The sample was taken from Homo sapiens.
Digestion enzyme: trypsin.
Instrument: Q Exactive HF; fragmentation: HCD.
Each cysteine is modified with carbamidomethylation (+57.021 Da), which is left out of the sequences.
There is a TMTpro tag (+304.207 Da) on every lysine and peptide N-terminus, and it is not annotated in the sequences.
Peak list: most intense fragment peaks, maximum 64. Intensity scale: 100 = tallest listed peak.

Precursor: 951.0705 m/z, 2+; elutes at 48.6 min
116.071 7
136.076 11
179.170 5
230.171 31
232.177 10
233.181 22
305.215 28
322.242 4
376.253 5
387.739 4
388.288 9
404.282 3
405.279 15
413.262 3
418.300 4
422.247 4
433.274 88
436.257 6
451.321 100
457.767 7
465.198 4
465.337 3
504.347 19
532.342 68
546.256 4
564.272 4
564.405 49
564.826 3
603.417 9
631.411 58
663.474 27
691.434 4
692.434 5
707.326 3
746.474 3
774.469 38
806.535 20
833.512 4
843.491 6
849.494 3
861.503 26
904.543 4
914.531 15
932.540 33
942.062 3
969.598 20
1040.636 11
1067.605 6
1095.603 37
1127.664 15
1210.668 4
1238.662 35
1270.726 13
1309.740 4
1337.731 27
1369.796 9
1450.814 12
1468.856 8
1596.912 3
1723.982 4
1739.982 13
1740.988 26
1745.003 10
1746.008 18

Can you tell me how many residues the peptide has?
Peptide length = 11 residues.

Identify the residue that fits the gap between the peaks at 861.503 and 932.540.
Delta = 71.037; match: alanine (A) (residue mass 71.037).

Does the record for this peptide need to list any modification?
Yes. Modification(s): methylation on E4 and methylation on E8.

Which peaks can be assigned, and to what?
451.321 → y1
564.405 → y2
663.474 → y3
806.535 → y4
969.598 → y5
1040.636 → y6
1127.664 → y7
1270.726 → y8
1369.796 → y9
1468.856 → y10
433.274 → b1
532.342 → b2
631.411 → b3
774.469 → b4
861.503 → b5
932.540 → b6
1095.603 → b7
1238.662 → b8
1337.731 → b9
1450.814 → b10
843.491 → b5-H2O
914.531 → b6-H2O
405.279 → a1
504.347 → a2
603.417 → a3
746.474 → a4
833.512 → a5
904.543 → a6
1067.605 → a7
1210.668 → a8
1309.740 → a9
942.062 → prec-H2O++
465.198 → E[+14.0157]SAY internal
136.076 → immonium Y
305.215 → whole tag

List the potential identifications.
QVVE[+14.0157]SAYE[+14.0157]VIK [high]

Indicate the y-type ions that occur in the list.
y1, y2, y3, y4, y5, y6, y7, y8, y9 and y10.

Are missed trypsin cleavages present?
No missed cleavages.